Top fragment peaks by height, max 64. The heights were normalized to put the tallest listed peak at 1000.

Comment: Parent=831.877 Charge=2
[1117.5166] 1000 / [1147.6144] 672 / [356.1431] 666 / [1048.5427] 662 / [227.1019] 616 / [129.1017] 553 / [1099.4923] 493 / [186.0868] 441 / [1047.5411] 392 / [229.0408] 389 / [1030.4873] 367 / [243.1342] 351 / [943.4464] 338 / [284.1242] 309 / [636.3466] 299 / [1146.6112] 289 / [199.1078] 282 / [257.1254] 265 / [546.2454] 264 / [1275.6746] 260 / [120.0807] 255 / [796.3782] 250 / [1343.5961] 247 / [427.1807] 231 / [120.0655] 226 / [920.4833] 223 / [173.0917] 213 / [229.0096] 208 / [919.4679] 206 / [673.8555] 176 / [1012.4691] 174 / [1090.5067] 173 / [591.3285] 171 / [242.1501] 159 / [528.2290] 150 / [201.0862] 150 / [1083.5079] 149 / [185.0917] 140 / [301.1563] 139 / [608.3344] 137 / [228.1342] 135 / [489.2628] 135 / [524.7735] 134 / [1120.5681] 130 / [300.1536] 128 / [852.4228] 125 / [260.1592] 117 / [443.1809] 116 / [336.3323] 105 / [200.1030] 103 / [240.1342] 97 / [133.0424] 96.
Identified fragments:
y1 +T	120.07
y5	546.25
b6	636.35
b7 +C[Carbamidomethyl]	796.38
b8 +F	943.45
b9 +S	1030.49
b10 +S	1117.52
b12 +PE	1343.60
y2-H2O	173.09
y5-H2O	528.23
b9-H2O	1012.47
b10-H2O	1099.49
internal-PEE	356.14
internal-PEEA	427.18
F immonium	120.08
C(cam) immonium	133.04
Peptide: KGFGFVC[Carbamidomethyl]FSSPEEAT
Reliability: 99%
Other candidates: -
Mods: carbamidomethylation on C7
Chemical formula: C75H107N17O24S
Monoisotopic mass: 1661.7396 Da
Share of listed intensity explained: 37%
Backbone bonds with an ion: 7 of 14
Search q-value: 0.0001
Neutral mass: 1661.739 Da
Order not fixed by the main ion series: K1-V6, P11-E12, E13-A14

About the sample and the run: The specimen is from Homo sapiens. Recorded for this sample: material: frontal cortex; clinical group: Alzheimer's disease. Protease: Lys-N. MS instrument: Orbitrap Eclipse | fragmentation: HCD.